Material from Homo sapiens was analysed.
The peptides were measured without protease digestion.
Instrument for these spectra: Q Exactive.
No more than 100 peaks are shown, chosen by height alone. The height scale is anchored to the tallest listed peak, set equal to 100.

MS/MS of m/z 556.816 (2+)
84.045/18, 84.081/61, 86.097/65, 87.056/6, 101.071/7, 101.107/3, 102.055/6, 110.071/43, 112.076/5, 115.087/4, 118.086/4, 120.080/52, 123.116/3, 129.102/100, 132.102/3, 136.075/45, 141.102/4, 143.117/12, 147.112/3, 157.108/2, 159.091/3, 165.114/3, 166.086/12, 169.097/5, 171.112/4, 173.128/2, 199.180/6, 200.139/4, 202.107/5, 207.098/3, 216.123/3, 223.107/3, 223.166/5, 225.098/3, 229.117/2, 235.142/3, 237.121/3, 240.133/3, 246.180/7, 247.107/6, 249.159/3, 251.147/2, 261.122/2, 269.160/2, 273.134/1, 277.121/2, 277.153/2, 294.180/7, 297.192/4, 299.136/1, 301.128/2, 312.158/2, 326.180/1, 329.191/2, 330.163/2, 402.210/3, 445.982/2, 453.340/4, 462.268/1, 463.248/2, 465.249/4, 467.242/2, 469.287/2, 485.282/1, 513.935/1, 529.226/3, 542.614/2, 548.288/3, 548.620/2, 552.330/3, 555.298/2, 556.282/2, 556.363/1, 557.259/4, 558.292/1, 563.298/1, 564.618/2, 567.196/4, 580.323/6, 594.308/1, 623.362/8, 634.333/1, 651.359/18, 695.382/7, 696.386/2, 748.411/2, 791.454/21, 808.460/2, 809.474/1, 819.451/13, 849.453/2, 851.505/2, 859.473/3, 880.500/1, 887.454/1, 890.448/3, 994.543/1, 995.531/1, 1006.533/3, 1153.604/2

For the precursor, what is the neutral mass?
With 1.00728 as the proton mass, (m/z − 1.00728) × 2 = 1111.617 Da.

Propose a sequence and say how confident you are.
- RYFIAPAKF - confident

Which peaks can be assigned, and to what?
84.081 → imm(K-NH3)
86.097 → imm(L/I)
101.107 → imm(K)
120.080 → imm(F)
136.075 → imm(Y)
166.086 → y1
240.133 → internal APA
277.153 → y2-NH3
294.180 → y2
297.192 → internal PAK
326.180 → b5²⁺
462.268 → y4
467.242 → b3
552.330 → a4
563.298 → b4-NH3
580.323 → b4
623.362 → a5
634.333 → b5-NH3
651.359 → b5
748.411 → b6
791.454 → a7
819.451 → b7

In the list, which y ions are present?
y1, y2 and y4.